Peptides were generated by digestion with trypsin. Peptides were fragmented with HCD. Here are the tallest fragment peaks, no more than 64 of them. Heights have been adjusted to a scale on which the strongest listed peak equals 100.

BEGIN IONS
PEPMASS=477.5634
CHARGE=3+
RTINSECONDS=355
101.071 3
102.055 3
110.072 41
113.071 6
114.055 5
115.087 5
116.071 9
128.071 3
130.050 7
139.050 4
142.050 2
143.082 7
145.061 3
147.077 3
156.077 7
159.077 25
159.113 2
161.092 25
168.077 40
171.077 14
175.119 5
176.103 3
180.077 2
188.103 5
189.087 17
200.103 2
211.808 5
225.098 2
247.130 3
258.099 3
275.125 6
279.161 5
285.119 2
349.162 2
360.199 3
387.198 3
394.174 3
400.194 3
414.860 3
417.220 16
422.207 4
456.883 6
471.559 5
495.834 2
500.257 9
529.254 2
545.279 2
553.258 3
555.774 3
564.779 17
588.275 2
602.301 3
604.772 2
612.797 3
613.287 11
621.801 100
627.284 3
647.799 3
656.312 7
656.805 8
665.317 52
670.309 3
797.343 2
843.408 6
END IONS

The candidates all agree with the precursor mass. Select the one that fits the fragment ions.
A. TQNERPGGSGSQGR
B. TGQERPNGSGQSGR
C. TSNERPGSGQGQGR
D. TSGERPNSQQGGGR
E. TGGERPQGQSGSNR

Option C. Matched b and y ions by option: 3 for A, 3 for B, 13 for C, 5 for D and 3 for E.

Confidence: 99%
Fragment ions:
  101.071 immonium Q
  102.055 immonium E
  145.061 int. GS
  161.092 a2
  171.077 b2-H2O
  175.119 y1
  189.087 b2
  285.119 b3-H2O
  360.199 y3
  400.194 y4-NH3
  417.220 y4
  422.207 y9++
  471.559 precursor-H2O+++
  500.257 y10++
  545.279 y5
  555.774 y11-H2O++
  564.779 y11++
  588.275 b5
  602.301 y6
  612.797 y12-H2O++
  613.287 y12-NH3++
  621.801 y12++
  656.312 y13-H2O++
  656.805 y13-NH3++
  665.317 y13++
  843.408 y9